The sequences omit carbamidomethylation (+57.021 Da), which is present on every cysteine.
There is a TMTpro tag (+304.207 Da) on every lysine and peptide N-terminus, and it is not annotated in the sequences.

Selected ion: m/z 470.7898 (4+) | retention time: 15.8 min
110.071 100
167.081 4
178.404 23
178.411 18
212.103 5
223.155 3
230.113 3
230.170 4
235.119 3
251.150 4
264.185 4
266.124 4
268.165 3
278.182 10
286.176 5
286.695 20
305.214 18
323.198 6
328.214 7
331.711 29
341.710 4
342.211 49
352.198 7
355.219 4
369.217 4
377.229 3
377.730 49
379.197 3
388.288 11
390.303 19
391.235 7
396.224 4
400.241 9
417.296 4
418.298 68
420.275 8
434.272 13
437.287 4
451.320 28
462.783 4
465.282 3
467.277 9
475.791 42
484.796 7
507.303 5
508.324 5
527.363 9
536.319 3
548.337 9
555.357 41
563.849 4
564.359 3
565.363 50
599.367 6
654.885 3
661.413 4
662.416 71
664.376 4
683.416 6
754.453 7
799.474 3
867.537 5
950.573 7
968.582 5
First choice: IHQAITLHPNK
Probability: 99%
Close rivals: none close
Molecular formula: C73[13C]14H144N20[15N]4O21; Theoretical neutral mass: 1879.1289 Da; Explained intensity: 81%; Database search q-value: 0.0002; Observed mass: 1879.130 Da; Stretches of unproven order: none
Fragment ions:
110.071,imm H
212.103,int PN
223.155,int LH-CO
235.119,int HP
251.150,int LH
266.124,int HQ
268.165,int AIT-H2O
278.182,b2 2+
286.176,int AIT
305.214,whole tag
323.198,y3-NH3 2+
331.711,y3 2+
342.211,b3 2+
352.198,int TLH
369.217,b4-NH3 2+
377.730,b4 2+
390.303,a1
400.241,y4 2+
418.298,b1
434.272,b5 2+
451.320,y1
465.282,int ITLH
475.791,b6-H2O 2+
484.796,b6 2+
507.303,y6 2+
527.363,a2
548.337,y2-NH3
555.357,b2
563.849,y7 2+
565.363,y2
599.367,y8 2+
654.885,y9-NH3 2+
662.416,y3
683.416,b3
754.453,b4
799.474,y4
867.537,b5
950.573,b6-H2O
968.582,b6

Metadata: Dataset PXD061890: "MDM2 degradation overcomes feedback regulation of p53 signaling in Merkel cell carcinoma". Sample: Homo sapiens. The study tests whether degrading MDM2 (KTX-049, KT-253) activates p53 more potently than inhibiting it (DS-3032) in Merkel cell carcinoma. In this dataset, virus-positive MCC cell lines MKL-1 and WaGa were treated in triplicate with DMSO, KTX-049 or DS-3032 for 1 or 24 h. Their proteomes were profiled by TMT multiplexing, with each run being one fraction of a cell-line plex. The proteins had been digested by trypsin. Spectra were acquired by HCD fragmentation; the instrument was Orbitrap Fusion Lumos.